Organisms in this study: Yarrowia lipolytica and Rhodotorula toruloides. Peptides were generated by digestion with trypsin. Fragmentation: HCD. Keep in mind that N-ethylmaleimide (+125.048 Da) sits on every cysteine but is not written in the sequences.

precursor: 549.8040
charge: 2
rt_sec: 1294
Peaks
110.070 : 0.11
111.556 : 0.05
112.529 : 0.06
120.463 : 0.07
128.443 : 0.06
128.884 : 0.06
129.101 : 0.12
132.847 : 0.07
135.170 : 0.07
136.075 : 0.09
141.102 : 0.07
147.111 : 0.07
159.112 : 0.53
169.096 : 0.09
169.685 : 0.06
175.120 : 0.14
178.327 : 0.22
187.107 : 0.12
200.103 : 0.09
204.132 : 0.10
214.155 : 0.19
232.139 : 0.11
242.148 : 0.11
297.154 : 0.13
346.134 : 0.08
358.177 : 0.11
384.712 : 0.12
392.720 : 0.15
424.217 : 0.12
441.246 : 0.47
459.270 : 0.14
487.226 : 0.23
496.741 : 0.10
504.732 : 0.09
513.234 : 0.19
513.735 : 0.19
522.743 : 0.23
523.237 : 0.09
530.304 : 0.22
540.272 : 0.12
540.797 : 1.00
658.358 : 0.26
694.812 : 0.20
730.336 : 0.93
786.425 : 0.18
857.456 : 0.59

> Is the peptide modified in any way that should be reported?
Negative.

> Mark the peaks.
175.120 = y1, 200.103 = internal AQ, 214.155 = a2, 232.139 = y2, 242.148 = b2, 424.217 = b4-NH3, 441.246 = b4, 459.270 = y4, 530.304 = y5, 540.797 = parent-H2O^2+, 658.358 = y6, 786.425 = y7, 857.456 = y8

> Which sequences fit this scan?
1. QLAQQAQVGR - 0.99

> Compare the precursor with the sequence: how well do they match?
m/z (calc) = 549.8044; error = -0.6 ppm.